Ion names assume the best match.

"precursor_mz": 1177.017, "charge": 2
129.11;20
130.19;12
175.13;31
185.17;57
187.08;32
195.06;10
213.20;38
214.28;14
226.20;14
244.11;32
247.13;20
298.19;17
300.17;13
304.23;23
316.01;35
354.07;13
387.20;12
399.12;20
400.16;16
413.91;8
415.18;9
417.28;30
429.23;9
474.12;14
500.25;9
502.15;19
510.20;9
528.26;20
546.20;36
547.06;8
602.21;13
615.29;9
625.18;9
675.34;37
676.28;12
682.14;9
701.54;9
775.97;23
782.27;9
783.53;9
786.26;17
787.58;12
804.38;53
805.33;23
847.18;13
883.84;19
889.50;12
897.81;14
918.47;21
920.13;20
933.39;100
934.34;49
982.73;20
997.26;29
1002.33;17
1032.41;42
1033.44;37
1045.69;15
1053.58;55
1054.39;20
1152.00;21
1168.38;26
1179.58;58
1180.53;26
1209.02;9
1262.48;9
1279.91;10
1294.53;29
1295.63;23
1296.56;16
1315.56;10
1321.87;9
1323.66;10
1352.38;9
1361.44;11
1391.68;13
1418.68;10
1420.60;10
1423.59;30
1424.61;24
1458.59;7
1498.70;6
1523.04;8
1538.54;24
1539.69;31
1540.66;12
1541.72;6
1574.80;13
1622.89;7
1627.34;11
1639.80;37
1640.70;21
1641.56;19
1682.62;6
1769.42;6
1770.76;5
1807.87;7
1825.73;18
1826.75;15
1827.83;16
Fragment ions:
175.13 y1
185.17 a2
195.06 b2-H2O
213.20 b2
304.23 y2
399.12 b4
417.28 y3
500.25 a5
510.20 b5-H2O
528.26 b5
546.20 y4
547.06 y4 isotope
675.34 y5
676.28 y5 isotope
804.38 y6
805.33 y6 isotope
933.39 y7
934.34 y7 isotope
1032.41 y8
1179.58 y9
1180.53 y9 isotope
1294.53 y10
1295.63 y10 isotope
1420.60 b13
1423.59 y11
1424.61 y11 isotope
1538.54 y12
1639.80 y13
1640.70 y13 isotope
1825.73 y15
1826.75 y15 isotope
Top candidate: VIGEEGETDEDFVEEEELER (prob. 99%)
Modified residues: none
Theoretical neutral mass: 2352.0129 Da
Explained intensity: 47%
Bond coverage: 16 of 19
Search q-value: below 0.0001
Protein match: Lamin-B3 (lmnb3.L, P10999)

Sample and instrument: The biological source of the sample is Xenopus laevis. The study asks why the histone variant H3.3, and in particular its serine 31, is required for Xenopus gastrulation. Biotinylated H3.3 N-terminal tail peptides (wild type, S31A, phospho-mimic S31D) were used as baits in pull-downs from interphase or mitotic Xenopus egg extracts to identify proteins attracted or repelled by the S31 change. The peptides come from proteins digested with trypsin. Peptides were fragmented with HCD and the spectra were recorded on Orbitrap Fusion. The fragment scans are low resolution (about ±0.5 m/z).